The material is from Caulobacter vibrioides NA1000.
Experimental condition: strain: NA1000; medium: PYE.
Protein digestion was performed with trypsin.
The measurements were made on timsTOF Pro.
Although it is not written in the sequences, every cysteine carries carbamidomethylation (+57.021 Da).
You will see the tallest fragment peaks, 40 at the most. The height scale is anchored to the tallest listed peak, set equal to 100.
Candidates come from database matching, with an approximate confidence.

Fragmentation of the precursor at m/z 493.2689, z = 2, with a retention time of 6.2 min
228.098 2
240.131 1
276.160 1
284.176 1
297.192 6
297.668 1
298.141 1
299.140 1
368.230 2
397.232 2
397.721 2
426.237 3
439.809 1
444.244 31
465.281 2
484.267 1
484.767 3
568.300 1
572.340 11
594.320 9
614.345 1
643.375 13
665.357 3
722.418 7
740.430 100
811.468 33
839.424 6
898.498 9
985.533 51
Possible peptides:
1) SSAPAKPAEK, probability 0.99
Modified residues: none | Error: -0.8 ppm | Matched intensity: 95% | Protein match: Imidazolonepropionase related amidohydrolase (CCNA_02050, A0A0H3C824) | Protein's organism: Caulobacter vibrioides | Neutral mass: 984.523 Da
Peaks accounted for:
y4	444.244
y5	572.340
y6	643.375
y7	740.430
y8	811.468
y9	898.498
b9	839.424
y4-H2O	426.237
y7-H2O	722.418
y8-H2O²⁺	397.232
y8-NH3²⁺	397.721
b3-H2O	228.098
p-H2O²⁺	484.267
p	985.533
internal PAK	297.192
internal PAE	298.141
internal APAK	368.230
internal PAKPA	465.281
internal PAKPAE	594.320